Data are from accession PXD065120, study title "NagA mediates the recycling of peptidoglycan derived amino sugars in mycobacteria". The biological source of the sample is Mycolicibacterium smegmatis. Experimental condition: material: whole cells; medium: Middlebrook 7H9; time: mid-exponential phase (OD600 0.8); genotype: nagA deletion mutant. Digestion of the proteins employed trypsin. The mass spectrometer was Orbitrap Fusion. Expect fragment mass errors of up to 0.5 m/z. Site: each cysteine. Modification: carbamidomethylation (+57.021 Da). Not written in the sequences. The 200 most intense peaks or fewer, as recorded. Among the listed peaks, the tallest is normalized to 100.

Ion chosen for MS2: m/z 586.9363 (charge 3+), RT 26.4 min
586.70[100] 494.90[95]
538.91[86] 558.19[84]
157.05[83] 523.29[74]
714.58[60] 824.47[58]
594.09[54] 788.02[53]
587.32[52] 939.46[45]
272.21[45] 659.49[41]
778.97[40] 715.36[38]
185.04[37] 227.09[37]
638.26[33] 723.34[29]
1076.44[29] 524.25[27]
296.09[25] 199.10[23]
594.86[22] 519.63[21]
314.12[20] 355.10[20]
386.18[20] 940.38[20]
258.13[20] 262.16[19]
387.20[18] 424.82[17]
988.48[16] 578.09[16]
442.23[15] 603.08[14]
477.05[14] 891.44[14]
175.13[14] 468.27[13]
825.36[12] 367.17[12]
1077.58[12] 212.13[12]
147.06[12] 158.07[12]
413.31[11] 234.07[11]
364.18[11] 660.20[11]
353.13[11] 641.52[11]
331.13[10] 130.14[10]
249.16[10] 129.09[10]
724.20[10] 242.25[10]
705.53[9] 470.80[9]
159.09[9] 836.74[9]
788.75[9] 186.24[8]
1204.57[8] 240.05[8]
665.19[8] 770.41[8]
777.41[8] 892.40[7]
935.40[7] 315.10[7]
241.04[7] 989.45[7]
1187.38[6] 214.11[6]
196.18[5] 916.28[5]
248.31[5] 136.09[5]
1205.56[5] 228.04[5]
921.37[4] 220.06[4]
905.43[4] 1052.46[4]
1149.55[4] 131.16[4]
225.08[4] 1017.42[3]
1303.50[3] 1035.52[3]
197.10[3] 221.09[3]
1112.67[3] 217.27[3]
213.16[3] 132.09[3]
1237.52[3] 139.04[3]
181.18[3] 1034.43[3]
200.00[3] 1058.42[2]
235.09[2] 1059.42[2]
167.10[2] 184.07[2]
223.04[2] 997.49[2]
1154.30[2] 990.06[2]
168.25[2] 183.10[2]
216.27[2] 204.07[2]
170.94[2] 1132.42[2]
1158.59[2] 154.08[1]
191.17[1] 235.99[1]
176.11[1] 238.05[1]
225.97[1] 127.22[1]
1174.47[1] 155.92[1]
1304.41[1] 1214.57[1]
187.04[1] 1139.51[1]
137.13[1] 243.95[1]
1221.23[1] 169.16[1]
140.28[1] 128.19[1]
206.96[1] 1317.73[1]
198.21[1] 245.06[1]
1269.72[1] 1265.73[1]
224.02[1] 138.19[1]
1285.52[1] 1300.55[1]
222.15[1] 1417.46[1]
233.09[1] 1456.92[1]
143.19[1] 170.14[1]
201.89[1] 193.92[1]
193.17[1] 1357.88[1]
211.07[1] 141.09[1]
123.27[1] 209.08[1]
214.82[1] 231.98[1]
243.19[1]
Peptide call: SPEQIQHDWDHNPR (firm)
Modified residues: none | Chemical formula: C75H107N25O25 | Theoretical neutral mass: 1757.7870 Da | Precursor mass error: +0.0 ppm | Protein match: Isocitrate lyase (icl, I7G4E1) | Location: 9-22 | Protein's organism: Mycolicibacterium smegmatis | Precursor neutral mass: 1757.787 Da
Fragment matches:
a2 or y1-H2O	157.05
Imm-W	159.09
b2-H2O	167.10
y1	175.13
b2	185.04
y4++	262.16
y2	272.21
b3-H2O	296.09
b3	314.12
y3	386.18
b4	442.23
b8++	468.27
y4	523.29
y4 M+1	524.25
y8++	538.91
y13+++	558.19
y9++	603.08
y5	638.26
y10++	659.49
y11++	723.34
y12++	788.02
y6	824.47
y6 M+1	825.36
y13++	836.74
y7-H2O	921.37
b8	935.40
y7	939.46
y7 M+1	940.38
y8	1076.44
y8 M+1	1077.58
y9	1204.57
y9 M+1	1205.56